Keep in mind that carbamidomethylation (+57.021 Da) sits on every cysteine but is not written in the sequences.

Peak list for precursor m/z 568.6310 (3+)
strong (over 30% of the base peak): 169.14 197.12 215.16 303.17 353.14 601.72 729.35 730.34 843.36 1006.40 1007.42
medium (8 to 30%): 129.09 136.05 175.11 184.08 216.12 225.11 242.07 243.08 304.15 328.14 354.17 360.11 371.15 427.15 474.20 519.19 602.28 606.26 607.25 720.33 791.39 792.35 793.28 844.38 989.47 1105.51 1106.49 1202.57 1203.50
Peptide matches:
1. ELQMPVYNPLTDKR | 99%
Modified residues: none
Formula: C75H122N20O23S
Theoretical neutral mass: 1702.8712 Da
Precursor error: -0.0 ppm
Intensity explained: 68%
Backbone bonds with an ion: 9 of 13
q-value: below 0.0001
Protein: Asparaginase (Tery_0258, Q119T2)
Residues: 128-141
Organism: Trichodesmium erythraeum
Order not fixed by the main ion series: E1-Q3, P9-L10, T11-D12
Fragment matches: y6 at 729.35, y8 at 1006.40, b3-H2O at 353.14, y2 at 303.17, y7 at 843.36, y8 isotope at 1007.42, y6 isotope at 730.34, a2 at 215.16, y10 2+ at 601.72, y10 at 1202.57, b2-H2O at 225.11, y4 at 519.19, y7 isotope at 844.38, y1 at 175.11, a4 at 474.20, imm(Y) at 136.05, y10 isotope at 1203.50, b3-H2O isotope at 354.17, y9 at 1105.51, b3 at 371.15, y8-NH3 at 989.47, y9 isotope at 1106.49

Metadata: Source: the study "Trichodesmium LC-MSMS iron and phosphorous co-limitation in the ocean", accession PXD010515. The sample was sourced from Trichodesmium erythraeum IMS101. Sample details: strain: IMS101. Proteolysis: trypsin. Which instrument? Orbitrap Fusion. Low-resolution MS/MS; allow 0.5 m/z on fragment masses.